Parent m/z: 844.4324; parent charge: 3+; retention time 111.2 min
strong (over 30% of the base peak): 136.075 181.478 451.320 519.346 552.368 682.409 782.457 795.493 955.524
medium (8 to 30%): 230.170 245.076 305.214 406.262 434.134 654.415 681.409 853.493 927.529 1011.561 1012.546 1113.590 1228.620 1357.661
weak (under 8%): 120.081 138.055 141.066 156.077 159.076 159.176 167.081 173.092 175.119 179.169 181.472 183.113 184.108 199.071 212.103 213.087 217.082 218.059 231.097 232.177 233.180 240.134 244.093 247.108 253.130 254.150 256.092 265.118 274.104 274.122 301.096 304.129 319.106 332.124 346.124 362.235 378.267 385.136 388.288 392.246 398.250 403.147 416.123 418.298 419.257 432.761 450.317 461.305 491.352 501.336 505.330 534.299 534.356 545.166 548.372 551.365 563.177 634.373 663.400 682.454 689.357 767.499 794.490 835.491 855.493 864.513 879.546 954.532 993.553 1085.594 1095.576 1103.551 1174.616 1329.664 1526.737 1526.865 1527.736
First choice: [TMTpro]-TLYLC[Carbamidomethyl]GTDEYGTATETK[TMTpro] 0.99
Mods: a TMTpro tag on the N-terminus, carbamidomethylation on C5 and a TMTpro tag on K17
Precursor mass error: -0.2 ppm
Matched intensity: 74%
Backbone bonds with an ion: 15 of 16
Specificity: one end was not made by the enzyme
Explained peaks: y1 = 451.32 | y2 = 552.37 | y3 = 681.41 | y4 = 782.46 | y5 = 853.49 | y7 = 1011.56 | y8 = 1174.62 | b1 = 406.26 | b2 = 519.35 | b3 = 682.41 | b4 = 795.49 | b5 = 955.52 | b6 = 1012.55 | b7 = 1113.59 | b8 = 1228.62 | b9 = 1357.66 | y2-H2O = 534.36 | y3-H2O = 663.40 | y5-H2O = 835.49 | y7-H2O = 993.55 | b2-H2O = 501.34 | b7-H2O = 1095.58 | a1 = 378.27 | a2 = 491.35 | a3 = 654.42 | a4 = 767.50 | a5 = 927.53 | a7 = 1085.59 | a9 = 1329.66 | int GT-H2O = 141.07 | int GT = 159.08 | int TA = 173.09 | int TD-H2O = 199.07 | int TE-H2O = 213.09 | int TD = 217.08 | int C[Carbamidomethyl]G = 218.06 | int TE = 231.10 | int DE = 245.08 | int GTD-H2O = 256.09 | int GTD = 274.10 | int LC[Carbamidomethyl] = 274.12 | int C[Carbamidomethyl]GT-H2O = 301.10 | int C[Carbamidomethyl]GT = 319.11 | int TDE = 346.12 | int GTDE = 403.15 | int C[Carbamidomethyl]GTD = 434.13 | imm. Y = 136.08 | whole tag = 305.21

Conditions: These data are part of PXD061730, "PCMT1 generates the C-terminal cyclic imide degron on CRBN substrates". The study's record names Homo sapiens and Mus musculus. Sample details: run type: fraction series; material: hippocampus; tmt channels: wild type and Crbn knockout mice (4 each); fraction: 4. Protease used: trypsin. The spectra come from Orbitrap Eclipse, and fragmentation was by HCD.